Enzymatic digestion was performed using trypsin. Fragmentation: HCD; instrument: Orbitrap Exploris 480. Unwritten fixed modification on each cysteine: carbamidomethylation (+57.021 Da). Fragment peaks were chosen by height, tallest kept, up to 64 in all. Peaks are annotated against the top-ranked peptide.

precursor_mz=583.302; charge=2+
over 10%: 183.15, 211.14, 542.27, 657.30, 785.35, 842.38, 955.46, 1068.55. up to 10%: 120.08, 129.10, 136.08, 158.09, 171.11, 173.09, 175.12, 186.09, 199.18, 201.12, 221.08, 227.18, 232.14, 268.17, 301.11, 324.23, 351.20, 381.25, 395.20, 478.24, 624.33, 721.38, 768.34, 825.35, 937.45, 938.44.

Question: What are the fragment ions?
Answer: {"y1 +R": 175.12, "y2 +G": 232.14, "y3 +Y": 395.20, "y4 +F": 542.27, "y5 +D": 657.30, "y6 +Q": 785.35, "y7 +G": 842.38, "y8 +I": 955.46, "y8^2": 478.24, "y9 +L": 1068.55, "b2 +PL": 211.14, "b3 +I": 324.23, "b4 +G": 381.25, "b6 +QD": 624.33, "y1-NH3": 158.09, "y6-NH3": 768.34, "y7-NH3": 825.35, "y8-H2O": 937.45, "y8-NH3": 938.44, "a2": 183.15, "internal IG": 171.11, "internal GQ": 186.09, "internal LI-CO": 199.18, "internal LI": 227.18, "internal GQD": 301.11, "imm. F": 120.08, "imm. Y": 136.08}

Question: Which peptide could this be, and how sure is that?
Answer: PLIGQDFYGR - very high, 99%